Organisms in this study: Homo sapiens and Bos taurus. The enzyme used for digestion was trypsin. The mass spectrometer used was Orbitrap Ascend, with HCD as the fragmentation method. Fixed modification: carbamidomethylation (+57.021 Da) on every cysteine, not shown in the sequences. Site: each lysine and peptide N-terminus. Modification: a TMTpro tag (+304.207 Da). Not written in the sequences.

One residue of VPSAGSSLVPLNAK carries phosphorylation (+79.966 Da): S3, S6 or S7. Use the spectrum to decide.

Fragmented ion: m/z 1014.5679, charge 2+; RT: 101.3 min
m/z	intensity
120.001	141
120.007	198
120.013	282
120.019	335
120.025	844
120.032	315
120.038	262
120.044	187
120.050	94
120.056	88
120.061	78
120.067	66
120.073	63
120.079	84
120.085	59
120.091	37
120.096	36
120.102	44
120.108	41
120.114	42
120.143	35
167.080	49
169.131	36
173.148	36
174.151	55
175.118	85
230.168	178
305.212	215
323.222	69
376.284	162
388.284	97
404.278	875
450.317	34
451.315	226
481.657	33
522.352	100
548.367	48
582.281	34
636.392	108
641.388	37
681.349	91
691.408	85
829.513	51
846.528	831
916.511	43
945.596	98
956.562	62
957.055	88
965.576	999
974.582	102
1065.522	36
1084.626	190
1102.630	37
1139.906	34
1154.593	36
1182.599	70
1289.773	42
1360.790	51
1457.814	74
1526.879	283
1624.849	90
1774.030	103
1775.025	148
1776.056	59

S3, not S6, is consistent with y10 at 1289.773 and y11 at 1360.790. y10 at 1289.773 and y11 at 1360.790 will fit S3 but will not fit S7. It sits on S3: VPS[Phospho]AGSSLVPLNAK.

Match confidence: fairly confident
Assignments: intact tag at 305.21, a1 at 376.28, b1 at 404.28, y1 at 451.32, y2 at 522.35, y3 at 636.39, b4-H3PO4 at 641.39, y5 at 846.53, y6 at 945.60, precursor-H3PO4^2+ at 965.58, b8-H2O at 1065.52, b9-H3PO4 at 1084.63, b9 at 1182.60, y10 at 1289.77, y11 at 1360.79, y13-H3PO4 at 1526.88, y13 at 1624.85